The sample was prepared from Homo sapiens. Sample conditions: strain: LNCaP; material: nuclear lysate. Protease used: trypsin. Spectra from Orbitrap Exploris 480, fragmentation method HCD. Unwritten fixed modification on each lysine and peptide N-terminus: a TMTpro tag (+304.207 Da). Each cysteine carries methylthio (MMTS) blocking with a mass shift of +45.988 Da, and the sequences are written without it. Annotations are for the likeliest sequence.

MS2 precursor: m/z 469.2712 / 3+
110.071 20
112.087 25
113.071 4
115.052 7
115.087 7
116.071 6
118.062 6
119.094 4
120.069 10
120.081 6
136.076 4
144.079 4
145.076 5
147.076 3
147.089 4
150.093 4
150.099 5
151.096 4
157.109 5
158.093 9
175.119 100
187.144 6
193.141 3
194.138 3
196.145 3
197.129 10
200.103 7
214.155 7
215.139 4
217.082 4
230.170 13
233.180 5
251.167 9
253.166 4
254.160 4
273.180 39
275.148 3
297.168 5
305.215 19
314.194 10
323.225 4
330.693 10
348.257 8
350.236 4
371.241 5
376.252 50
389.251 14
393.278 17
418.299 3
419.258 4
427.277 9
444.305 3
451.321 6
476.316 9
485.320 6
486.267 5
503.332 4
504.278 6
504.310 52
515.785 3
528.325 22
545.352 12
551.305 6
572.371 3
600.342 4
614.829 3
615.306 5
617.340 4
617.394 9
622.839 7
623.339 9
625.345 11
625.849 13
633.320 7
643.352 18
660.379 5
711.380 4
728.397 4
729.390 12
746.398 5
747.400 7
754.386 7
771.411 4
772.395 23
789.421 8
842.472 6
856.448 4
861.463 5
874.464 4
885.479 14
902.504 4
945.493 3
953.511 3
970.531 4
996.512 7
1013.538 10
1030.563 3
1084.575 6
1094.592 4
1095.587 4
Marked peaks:
y1	175.119
y3	444.305
y4	545.352
y4++	273.180
y5	660.379
y5++	330.693
y6	789.421
y7	902.504
y8	1030.563
y8++	515.785
b1	376.252
b2	504.310
b3	617.394
b5	861.463
y1-H2O	157.109
y1-NH3	158.093
y2-NH3	314.194
y3-NH3	427.277
y4-NH3	528.325
y5-NH3	643.352
y6-H2O	771.411
y6-NH3	772.395
y7-NH3	885.479
y8-NH3	1013.538
b6-NH3	945.493
a1	348.257
a2	476.316
internal TL-CO	187.144
internal TL-H2O	197.129
internal TL	215.139
internal DT	217.082
internal TLR	371.241
internal DTLR	486.267
Imm-R-NH3	112.087
cleaved tag	305.215
ID: AQIEDTLRR
Confidence in the match: very strong
Alternative assignments: n/a
Modified residues: only the fixed ones; Elemental formula: C53[13C]7H105N17[15N]2O19; Precursor mass error: -6.5 ppm; Matched intensity: 58%; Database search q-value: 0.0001; Precursor neutral mass: 1404.792 Da; Order not shown by the fragments: L7-R8